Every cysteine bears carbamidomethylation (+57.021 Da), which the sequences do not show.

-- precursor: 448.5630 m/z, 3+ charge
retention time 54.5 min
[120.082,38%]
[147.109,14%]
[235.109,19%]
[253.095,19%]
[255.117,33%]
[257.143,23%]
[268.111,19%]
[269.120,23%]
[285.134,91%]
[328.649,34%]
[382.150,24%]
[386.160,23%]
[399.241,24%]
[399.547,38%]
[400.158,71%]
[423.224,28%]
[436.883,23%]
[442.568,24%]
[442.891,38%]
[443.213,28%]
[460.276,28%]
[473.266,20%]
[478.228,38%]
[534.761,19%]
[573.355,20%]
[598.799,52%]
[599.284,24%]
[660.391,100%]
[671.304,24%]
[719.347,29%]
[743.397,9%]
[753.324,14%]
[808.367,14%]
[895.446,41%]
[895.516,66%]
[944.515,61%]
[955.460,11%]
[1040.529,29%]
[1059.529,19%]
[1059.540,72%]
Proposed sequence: FHDFHSLALEK
Match probability: 0.99
Precursor error: +0.1 ppm | Explained intensity: 56% | Backbone bonds with an ion: 9 of 10 | Neutral mass: 1342.667 Da | Order taken from the database: F4-H5
Peak annotations: 660.39 y6; 285.13 b2; 1059.54 y9; 400.16 b3; 944.52 y8; 598.80 y10²⁺; 120.08 imm F; 442.89 p-NH3³⁺; 478.23 b8²⁺; 460.28 y4; 382.15 b3-H2O; 599.28 b10²⁺; 257.14 a2; 386.16 b6²⁺; 573.36 y5; 534.76 b9²⁺; 753.32 b6-H2O; 955.46 b8

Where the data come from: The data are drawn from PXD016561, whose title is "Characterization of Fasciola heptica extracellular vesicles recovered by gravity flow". Organism: Fasciola hepatica. Enzyme used for proteolysis: trypsin.